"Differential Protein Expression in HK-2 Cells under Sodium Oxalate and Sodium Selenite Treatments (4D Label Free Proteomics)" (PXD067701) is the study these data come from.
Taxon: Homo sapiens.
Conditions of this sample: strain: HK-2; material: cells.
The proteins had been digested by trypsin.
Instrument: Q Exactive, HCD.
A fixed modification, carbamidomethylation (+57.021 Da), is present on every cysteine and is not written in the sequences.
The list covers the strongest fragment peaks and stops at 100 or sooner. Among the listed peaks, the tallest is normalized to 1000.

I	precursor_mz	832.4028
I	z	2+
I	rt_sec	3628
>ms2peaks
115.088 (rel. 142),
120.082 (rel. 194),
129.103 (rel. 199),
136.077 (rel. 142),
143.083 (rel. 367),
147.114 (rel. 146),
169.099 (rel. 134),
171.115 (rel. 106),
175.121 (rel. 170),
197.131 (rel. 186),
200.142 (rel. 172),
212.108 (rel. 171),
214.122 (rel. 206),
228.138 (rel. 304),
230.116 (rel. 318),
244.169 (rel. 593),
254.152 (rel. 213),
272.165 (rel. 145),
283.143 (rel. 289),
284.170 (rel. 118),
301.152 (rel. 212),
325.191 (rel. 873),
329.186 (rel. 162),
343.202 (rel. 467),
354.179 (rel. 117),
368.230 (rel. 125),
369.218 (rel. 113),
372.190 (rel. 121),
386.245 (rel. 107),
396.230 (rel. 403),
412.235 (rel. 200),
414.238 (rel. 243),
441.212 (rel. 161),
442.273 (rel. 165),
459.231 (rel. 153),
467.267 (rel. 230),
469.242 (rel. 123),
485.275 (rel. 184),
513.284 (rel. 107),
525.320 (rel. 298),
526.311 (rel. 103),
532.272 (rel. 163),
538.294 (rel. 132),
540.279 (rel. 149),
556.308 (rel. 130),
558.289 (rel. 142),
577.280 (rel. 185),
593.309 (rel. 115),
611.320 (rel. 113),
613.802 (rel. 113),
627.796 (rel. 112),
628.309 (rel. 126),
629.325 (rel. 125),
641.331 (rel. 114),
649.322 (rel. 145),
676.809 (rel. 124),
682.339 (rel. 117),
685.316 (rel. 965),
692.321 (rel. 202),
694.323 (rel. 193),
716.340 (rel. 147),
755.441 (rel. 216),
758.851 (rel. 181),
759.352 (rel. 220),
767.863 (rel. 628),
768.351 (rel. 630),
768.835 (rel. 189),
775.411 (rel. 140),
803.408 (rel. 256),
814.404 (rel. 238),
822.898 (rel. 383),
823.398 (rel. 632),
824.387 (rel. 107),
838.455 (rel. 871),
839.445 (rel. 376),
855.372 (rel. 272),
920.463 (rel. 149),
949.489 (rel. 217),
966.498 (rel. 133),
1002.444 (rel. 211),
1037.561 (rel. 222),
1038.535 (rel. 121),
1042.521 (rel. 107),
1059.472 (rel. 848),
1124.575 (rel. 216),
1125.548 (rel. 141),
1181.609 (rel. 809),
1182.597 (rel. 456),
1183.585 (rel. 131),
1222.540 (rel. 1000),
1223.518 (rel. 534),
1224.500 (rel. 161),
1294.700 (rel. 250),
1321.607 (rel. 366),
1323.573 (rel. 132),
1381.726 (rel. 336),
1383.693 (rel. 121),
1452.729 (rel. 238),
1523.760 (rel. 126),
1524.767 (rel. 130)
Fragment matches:
* 175.121 = y1
* 577.280 = y4
* 692.321 = y5
* 855.372 = y6
* 1002.444 = y7
* 1059.472 = y8
* 1222.540 = y9
* 1321.607 = y10
* 343.202 = b3
* 442.273 = b4
* 716.340 = y11-H2O++
* 197.131 = b2-H2O
* 325.191 = b3-H2O
* 823.398 = p-H2O++
* 329.186 = int(TQV)
* 120.082 = Imm-F
* 136.077 = Imm-Y
Candidates: {"ITQVYGFYDECLR": "99%"}
Mods: only the fixed ones
Elemental formula: C75H110N18O23S
Calculated monoisotopic mass: 1662.7712 Da
Mass error: +11.9 ppm
Matched intensity: 25%
Bond coverage: 8 of 12
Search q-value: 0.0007
Observed mass: 1662.791 Da